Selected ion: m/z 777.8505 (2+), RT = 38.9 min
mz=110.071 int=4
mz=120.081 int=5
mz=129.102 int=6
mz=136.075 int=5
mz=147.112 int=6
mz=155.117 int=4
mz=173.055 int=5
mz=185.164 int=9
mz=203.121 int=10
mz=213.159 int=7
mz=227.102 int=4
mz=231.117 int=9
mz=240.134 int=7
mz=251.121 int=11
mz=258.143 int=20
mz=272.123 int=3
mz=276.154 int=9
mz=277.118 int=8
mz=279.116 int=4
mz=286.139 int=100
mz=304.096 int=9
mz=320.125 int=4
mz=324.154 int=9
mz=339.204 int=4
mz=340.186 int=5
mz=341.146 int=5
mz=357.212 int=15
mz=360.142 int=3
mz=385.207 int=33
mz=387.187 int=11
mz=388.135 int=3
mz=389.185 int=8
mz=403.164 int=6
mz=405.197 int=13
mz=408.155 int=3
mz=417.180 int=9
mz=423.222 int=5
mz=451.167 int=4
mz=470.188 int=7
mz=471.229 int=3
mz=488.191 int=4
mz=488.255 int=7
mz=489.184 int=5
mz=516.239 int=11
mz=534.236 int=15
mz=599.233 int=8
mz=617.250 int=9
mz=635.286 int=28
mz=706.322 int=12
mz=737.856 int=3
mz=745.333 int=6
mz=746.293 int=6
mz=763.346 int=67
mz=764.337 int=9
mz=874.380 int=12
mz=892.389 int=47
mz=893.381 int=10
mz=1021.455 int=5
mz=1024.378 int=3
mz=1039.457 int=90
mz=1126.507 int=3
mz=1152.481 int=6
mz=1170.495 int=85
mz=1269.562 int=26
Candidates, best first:
#1 GDIVMFEGATEEEK, probability 99%
Mods: none
Molecular formula: C66H103N15O26S
Error: -3.5 ppm
Share of listed intensity explained: 80%
Assigned peaks: {"147.11": "y1", "276.15": "y2", "405.20": "y3", "534.24": "y4", "635.29": "y5", "706.32": "y6", "763.35": "y7", "892.39": "y8", "1039.46": "y9", "1170.50": "y10", "1269.56": "y11", "173.06": "b2", "286.14": "b3", "385.21": "b4", "1021.46": "b10", "129.10": "y1-H2O", "387.19": "y3-H2O", "745.33": "y7-H2O", "874.38": "y8-H2O", "1152.48": "y10-H2O", "258.14": "a3", "357.21": "a4", "185.16": "internal-IV-CO", "203.12": "internal-VM-CO", "213.16": "internal-IV", "231.12": "internal-VM", "251.12": "internal-MF-CO", "277.12": "internal-FE", "279.12": "internal-MF", "360.14": "internal-TEE", "388.14": "internal-EEE", "408.16": "internal-MFE", "489.18": "internal-TEEE", "120.08": "imm. F"}

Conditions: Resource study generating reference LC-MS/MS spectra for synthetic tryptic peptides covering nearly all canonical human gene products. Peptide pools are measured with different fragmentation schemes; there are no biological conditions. Recorded for this sample: run type: standard. Note that fragmentation was by HCD. The peptides are synthetic standards.